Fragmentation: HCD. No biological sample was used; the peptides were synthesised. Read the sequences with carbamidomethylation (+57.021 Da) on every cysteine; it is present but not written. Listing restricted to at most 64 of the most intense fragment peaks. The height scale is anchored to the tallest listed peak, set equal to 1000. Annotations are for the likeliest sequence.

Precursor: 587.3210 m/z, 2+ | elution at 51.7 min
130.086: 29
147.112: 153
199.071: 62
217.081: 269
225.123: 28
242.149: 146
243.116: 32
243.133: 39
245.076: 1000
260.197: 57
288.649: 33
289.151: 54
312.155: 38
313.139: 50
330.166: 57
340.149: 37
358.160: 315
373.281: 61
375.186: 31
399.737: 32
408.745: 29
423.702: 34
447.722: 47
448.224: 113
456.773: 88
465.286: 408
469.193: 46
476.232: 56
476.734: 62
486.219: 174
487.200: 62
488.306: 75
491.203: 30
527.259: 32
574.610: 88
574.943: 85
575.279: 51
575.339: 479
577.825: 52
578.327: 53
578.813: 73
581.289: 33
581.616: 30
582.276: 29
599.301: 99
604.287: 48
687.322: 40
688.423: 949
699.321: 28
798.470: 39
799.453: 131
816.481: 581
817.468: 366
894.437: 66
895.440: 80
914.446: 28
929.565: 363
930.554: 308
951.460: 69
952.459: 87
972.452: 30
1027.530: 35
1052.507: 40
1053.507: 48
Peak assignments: y(1)-17 (130.086) | y(1) (147.112) | a(2) (217.081) | internal EL-18 (225.123) | internal LQ (242.149) | internal EL (243.133) | b(2) (245.076) | y(2) (260.197) | a(3) (330.166) | b(3)-18 (340.149) | b(3) (358.160) | y(3) (373.281) | y(7)-18^2+ (399.737) | y(7)^2+ (408.745) | y(8)-17^2+ (456.773) | y(8)^2+ (465.286) | b(4)-17 (469.193) | b(4) (486.219) | y(4) (488.306) | y(5) (575.339) | prec-17^2+ (578.813) | b(5)-18 (581.289) | b(5)-17 (582.276) | b(5) (599.301) | y(6) (688.423) | y(7)-18 (798.470) | y(7)-17 (799.453) | y(7) (816.481) | b(8) (914.446) | y(8) (929.565) | b(9) (1027.530)
Peptide call: DELQLSDLLK (confidence 99%)
Molecular formula: C51H88N12O19
Calculated mass: 1172.6289 Da
Matched intensity: 72%
Precursor neutral mass: 1172.627 Da
Order not shown by the fragments: D1-E2